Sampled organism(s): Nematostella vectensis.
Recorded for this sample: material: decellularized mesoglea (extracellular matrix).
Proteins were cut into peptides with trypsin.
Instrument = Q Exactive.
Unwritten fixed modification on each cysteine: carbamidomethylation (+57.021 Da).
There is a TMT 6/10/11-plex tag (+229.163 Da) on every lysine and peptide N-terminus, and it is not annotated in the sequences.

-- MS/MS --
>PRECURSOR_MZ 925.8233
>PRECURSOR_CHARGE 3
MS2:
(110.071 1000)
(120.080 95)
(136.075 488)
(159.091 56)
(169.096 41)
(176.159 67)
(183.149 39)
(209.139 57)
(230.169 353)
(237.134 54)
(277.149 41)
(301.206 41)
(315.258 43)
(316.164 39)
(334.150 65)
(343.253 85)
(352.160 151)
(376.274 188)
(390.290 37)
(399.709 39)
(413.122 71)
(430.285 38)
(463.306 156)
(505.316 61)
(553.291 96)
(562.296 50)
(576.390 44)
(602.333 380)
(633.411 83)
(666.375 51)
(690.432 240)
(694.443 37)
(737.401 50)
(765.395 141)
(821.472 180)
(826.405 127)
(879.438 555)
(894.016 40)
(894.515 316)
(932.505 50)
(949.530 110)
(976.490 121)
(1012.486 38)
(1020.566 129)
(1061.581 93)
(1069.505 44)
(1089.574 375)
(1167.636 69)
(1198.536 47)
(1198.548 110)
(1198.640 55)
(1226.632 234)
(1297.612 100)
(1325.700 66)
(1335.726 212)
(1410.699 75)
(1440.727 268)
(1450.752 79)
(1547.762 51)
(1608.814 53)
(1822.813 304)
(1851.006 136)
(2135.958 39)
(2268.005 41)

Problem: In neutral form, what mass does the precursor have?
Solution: Computed: 2774.448 Da. Method: (m/z − 1.00728) × 3.

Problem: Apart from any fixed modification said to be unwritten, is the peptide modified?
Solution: Modifications to report: none.

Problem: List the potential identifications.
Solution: LSGDYNPLHVDPAFAQMGGLSK
Reliability: 0.99
Close rivals: none close

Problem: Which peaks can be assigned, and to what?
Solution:
376.274,y1
463.306,y2
576.390,y3
633.411,y4
690.432,y5
821.472,y6
949.530,y7
1020.566,y8
1167.636,y9
1335.726,y11
1450.752,y12
343.253,b1
430.285,b2
602.333,b4
765.395,b5
879.438,b6
976.490,b7
1089.574,b8
1226.632,b9
1325.700,b10
1440.727,b11
1608.814,b13
932.505,y7-17
315.258,a1
737.401,a5
1061.581,a8
1198.640,a9
169.096,internal PA
209.139,internal HV-28
237.134,internal HV
316.164,internal PAF
352.160,internal HVD
562.296,internal PLHVD
110.071,imm H
120.080,imm F
136.075,imm Y
230.169,tag ion

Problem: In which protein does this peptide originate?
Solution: Peroxisomal multifunctional enzyme type 2 (NEMVEDRAFT_v1g217427, A7STV7), residues 499 to 520.